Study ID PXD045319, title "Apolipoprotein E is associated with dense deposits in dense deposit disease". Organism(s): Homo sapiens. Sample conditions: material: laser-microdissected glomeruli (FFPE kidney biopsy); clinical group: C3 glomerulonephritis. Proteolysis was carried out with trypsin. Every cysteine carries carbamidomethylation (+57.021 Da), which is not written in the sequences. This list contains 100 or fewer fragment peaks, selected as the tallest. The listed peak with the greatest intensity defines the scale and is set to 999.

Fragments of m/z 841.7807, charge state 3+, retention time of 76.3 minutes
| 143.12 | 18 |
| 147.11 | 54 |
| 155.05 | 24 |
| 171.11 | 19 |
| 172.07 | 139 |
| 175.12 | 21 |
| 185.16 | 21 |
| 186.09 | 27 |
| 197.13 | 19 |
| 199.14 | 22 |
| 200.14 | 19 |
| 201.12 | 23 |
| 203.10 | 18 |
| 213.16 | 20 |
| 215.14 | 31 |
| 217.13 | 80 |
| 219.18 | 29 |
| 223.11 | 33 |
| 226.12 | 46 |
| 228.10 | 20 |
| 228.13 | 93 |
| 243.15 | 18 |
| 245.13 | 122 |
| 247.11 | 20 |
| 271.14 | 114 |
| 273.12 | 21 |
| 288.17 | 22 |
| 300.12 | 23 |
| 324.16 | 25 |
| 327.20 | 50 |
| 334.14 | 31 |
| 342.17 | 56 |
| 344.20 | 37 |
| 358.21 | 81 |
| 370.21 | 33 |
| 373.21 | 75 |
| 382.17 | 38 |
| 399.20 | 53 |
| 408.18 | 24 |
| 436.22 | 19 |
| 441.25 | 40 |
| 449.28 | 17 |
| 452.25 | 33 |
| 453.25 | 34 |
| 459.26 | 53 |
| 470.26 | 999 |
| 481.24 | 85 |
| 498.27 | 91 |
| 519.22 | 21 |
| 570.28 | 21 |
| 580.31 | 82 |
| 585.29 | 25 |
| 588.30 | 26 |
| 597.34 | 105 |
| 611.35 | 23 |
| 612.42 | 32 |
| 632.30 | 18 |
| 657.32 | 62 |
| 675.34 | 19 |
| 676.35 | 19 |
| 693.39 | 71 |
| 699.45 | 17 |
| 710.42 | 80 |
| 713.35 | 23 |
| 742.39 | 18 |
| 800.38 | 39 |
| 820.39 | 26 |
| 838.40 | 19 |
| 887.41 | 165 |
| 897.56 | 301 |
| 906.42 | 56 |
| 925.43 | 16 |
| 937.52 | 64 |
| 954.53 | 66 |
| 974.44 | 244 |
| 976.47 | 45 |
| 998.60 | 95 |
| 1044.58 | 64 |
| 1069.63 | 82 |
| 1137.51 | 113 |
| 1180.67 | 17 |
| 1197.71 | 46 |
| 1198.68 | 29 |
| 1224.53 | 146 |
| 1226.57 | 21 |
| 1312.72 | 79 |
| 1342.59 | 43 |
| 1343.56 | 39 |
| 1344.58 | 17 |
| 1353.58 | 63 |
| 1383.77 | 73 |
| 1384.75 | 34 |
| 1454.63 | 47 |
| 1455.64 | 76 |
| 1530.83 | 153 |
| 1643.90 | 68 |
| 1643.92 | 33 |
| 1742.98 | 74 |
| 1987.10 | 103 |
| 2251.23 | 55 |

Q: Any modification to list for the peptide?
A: Modifications to report: none.

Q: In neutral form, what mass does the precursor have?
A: By the relation M = (m/z − 1.00728) × 3, M is 2522.320 Da.

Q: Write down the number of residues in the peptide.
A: A total of 24 residues.

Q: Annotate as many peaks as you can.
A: 147.11: y1 +K | 612.42: y5 | 699.45: y6 +S | 897.56: y8 +PT | 449.28: y8++ | 998.60: y9 +T | 1069.63: y10 +A | 1197.71: y11 +Q | 1312.72: y12 +D | 1383.77: y13 +A | 1530.83: y14 +F | 1643.92: y15 +L | 1742.98: y16 +V | 937.52: y17++ +M | 1987.10: y18 +I | 1044.58: y19++ +T | 2251.23: y20 +Y | 186.09: b3 +GAG | 273.12: b4 +S | 1180.67: y11-NH3 | 519.22: b6-H2O | 632.30: b7-H2O | 334.14: int. FAD | 344.20: int. IMV

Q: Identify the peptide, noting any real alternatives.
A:
- GAGSYTIMVLFADQATPTSPIRVK: 99%
Likely also present: GNVQVVIPFLTESYSSSQDPPEK [z=3] - 172.07: b2 | 271.14: b3 | 373.21: y3 | 399.20: b4 | 470.26: y4 | 498.27: b5 | 585.29: y5 | 597.34: b6 | 710.42: b7 | 713.35: y6 | 800.38: y7 | 887.41: y8 | 974.44: y9 | 1137.51: y10 | 1224.53: y11 | 1353.58: y12 | 1384.75: b13 | 1454.63: y13